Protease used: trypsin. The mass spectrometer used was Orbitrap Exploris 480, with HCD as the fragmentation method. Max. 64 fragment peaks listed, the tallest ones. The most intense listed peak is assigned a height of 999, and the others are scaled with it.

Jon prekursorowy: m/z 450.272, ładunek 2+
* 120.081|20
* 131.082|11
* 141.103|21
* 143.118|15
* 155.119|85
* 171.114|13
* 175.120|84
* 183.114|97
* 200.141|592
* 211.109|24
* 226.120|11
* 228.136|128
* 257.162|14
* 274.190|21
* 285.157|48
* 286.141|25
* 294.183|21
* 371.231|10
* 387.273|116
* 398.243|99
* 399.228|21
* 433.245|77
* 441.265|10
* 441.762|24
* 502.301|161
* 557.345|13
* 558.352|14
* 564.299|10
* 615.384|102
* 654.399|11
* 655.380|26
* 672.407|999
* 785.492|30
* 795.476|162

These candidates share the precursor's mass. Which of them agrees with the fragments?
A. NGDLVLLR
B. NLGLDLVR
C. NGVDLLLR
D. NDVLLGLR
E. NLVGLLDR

B, namely NLGLDLVR. Matched b and y ions stand at 2 for A, 10 for B, 2 for C, 2 for D and 4 for E.

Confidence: near certain, 99%
Labelled peaks:
143.118 → LG-CO internal
171.114 → LG internal
175.120 → y1
200.141 → a2
211.109 → b2-NH3
228.136 → b2
257.162 → a3
274.190 → y2
285.157 → b3
286.141 → GLD internal
387.273 → y3
398.243 → b4
399.228 → LGLD internal
441.265 → precursor-H2O^2+
441.762 → precursor-NH3^2+
502.301 → y4
615.384 → y5
654.399 → y6-H2O
655.380 → y6-NH3
672.407 → y6
785.492 → y7